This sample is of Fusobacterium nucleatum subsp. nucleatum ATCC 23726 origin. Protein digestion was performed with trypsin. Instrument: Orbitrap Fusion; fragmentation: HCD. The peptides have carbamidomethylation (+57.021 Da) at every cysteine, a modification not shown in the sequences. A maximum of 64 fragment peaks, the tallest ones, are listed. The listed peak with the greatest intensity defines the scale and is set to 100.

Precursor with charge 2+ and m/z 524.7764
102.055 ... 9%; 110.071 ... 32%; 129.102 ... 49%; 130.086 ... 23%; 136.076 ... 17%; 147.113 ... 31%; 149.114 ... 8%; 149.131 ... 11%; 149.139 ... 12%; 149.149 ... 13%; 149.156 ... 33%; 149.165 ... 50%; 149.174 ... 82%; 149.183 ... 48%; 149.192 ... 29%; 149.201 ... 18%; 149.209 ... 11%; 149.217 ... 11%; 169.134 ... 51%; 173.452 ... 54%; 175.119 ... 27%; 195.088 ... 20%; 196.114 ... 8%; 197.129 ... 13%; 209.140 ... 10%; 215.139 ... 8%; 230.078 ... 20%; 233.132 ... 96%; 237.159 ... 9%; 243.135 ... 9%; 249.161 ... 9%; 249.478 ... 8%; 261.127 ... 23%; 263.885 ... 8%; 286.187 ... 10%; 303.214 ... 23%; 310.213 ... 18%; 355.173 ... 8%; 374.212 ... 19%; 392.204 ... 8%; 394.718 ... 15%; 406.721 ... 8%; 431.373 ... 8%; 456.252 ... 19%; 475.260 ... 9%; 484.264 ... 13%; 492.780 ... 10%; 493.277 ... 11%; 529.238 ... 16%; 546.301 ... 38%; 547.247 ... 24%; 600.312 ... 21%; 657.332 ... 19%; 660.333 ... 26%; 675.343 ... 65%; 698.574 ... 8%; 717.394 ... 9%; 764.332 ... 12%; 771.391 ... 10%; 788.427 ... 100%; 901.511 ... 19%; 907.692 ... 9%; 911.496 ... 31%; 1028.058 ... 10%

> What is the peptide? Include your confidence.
{"M(ox)LLENERK": "very high, 99%"}

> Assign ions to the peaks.
imm E: 102.055
y1-H2O: 129.102
y1-NH3: 130.086
y1: 147.113
b2-CH4SO: 197.129
a2: 233.132
b2: 261.127
y2-NH3: 286.187
y2: 303.214
b3-CH4SO: 310.213
b3: 374.212
y6++: 394.718
p-CH4SO++: 492.780
p-CH4SO++ M+1: 493.277
internal-ENER: 529.238
y4: 546.301
y5-H2O: 657.332
y5: 675.343
y6: 788.427
y7: 901.511